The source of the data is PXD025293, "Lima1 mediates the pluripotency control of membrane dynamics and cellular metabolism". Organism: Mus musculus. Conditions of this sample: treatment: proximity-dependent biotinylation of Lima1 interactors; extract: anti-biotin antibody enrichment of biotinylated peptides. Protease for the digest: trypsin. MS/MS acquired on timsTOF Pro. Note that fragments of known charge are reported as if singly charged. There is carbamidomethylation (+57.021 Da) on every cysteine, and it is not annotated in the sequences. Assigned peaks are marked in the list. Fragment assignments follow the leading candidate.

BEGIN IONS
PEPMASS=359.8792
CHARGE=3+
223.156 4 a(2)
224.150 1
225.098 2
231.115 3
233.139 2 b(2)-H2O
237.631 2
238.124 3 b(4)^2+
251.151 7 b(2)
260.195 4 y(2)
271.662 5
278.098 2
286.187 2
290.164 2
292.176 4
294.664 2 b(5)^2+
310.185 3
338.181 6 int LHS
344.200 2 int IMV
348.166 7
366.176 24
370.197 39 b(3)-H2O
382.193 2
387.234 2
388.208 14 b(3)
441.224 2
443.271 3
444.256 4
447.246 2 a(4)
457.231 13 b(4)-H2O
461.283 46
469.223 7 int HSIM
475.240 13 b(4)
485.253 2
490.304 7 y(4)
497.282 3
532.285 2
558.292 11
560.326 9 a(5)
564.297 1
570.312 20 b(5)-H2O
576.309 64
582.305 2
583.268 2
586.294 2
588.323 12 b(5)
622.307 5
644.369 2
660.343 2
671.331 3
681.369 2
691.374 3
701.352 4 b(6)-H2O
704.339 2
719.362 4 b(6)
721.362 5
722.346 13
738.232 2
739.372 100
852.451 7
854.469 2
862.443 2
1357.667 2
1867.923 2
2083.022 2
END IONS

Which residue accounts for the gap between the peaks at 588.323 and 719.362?
The difference is 131.039, which corresponds to methionine (M), residue mass 131.040.

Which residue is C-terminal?
Lysine, symbol K.

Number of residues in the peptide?
The peptide is 9 residues long.

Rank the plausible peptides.
HLHSIMVLK
Probability: 0.99
Runners-up: none close

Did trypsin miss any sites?
No missed cleavages.

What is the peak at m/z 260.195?
The ion at m/z 260.195 is y(2), corresponding to the last 2 residues (LK), charge 1+.

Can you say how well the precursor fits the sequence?
From the calculated m/z, 359.8794, an error of -0.6 ppm follows.

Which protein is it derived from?
Importin-5 (Ipo5, Q8BKC5), residues 488 to 496.